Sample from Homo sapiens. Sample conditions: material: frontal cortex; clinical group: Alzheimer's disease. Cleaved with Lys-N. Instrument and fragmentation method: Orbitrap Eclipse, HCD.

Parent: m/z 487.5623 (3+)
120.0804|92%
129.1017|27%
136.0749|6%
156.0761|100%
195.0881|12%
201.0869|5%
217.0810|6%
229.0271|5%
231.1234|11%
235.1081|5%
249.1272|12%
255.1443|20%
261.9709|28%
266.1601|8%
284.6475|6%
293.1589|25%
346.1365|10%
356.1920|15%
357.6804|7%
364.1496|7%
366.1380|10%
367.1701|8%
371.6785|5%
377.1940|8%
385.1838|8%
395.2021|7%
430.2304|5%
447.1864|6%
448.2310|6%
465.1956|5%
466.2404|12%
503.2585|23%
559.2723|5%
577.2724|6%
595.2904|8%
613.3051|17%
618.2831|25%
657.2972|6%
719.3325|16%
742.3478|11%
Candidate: KHEAFETDFTVH (prob. 0.99)
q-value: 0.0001
Source protein: Spectrin alpha chain, non-erythrocytic 1 (SPTAN1, Q13813)
Organism: Homo sapiens
Peak labels:
120.0804|92% <imm. F>
129.1017|27% <none>
136.0749|6% <none>
156.0761|100% <y(1)>
195.0881|12% <none>
201.0869|5% <EA internal>
217.0810|6% <TD internal>
229.0271|5% <none>
231.1234|11% <none>
235.1081|5% <none>
249.1272|12% <none>
255.1443|20% <y(2)>
261.9709|28% <none>
266.1601|8% <b(2)>
284.6475|6% <none>
293.1589|25% <none>
346.1365|10% <TDF-H2O internal>
356.1920|15% <y(3)>
357.6804|7% <none>
364.1496|7% <TDF internal>
366.1380|10% <none>
367.1701|8% <none>
371.6785|5% <b(6)++>
377.1940|8% <b(3)-H2O>
385.1838|8% <none>
395.2021|7% <b(3)>
430.2304|5% <none>
447.1864|6% <none>
448.2310|6% <b(4)-H2O>
465.1956|5% <TDFT internal>
466.2404|12% <b(4)>
503.2585|23% <y(4)>
559.2723|5% <none>
577.2724|6% <none>
595.2904|8% <b(5)-H2O>
613.3051|17% <b(5)>
618.2831|25% <y(5)>
657.2972|6% <none>
719.3325|16% <y(6)>
742.3478|11% <b(6)>